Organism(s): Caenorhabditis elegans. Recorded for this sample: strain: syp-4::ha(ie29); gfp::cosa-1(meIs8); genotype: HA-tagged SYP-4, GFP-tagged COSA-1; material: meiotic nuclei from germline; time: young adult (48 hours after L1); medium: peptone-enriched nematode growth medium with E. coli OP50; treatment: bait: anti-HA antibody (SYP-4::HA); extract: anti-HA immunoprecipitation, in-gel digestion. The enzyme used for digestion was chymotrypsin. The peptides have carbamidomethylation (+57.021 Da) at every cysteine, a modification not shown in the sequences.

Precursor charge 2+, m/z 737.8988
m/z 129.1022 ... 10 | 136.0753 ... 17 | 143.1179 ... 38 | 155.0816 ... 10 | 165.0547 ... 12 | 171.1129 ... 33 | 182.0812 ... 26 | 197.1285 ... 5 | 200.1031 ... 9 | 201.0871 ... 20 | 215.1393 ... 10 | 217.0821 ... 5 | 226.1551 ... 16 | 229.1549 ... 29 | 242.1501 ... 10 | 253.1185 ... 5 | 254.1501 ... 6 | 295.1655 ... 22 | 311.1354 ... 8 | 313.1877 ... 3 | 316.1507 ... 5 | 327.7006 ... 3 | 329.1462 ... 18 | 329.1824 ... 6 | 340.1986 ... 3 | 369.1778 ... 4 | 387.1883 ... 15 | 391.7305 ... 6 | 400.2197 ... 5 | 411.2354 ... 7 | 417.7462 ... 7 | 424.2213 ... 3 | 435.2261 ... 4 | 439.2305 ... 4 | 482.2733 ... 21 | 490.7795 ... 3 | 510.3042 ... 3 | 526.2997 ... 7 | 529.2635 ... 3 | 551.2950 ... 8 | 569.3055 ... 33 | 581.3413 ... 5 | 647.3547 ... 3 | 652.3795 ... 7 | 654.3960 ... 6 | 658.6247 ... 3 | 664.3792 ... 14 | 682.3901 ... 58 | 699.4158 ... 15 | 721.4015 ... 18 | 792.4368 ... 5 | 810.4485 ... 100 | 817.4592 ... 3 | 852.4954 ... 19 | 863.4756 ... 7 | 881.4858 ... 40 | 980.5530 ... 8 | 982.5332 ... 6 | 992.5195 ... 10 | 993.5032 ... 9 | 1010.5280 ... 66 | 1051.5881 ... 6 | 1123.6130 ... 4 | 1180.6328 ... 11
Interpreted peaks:
182.0812: y(1) +Y
295.1655: y(2) +I
171.1129: b(2) +AV
510.3042: b(5) +PKN
581.3413: b(6) +A
652.3795: b(7) +A
852.4954: b(9) +SI
980.5530: b(10) +Q
490.7795: b(10)++
1051.5881: b(11) +A
526.2997: b(11)++
1180.6328: b(12) +E
721.4015: b(8)-H2O
417.7462: b(9)-H2O++
143.1179: a(2)
311.1354: internal QAE-H2O
313.1877: internal IQA
329.1462: internal QAE
329.1824: internal SIQ
340.1986: internal PKN
400.2197: internal ASIQ
411.2354: internal PKNA
482.2733: internal PKNAA
569.3055: internal PKNAAS
136.0753: immonium Y
Candidate: AVPKNAASIQAEIY (confidence 99%)
Calculated mass: 1473.7827 Da | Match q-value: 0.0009 | Source protein: Gut-specific cysteine proteinase (cpr-1, P25807) | Stretches of unproven order: A1-V2, P3-N5, S8-I9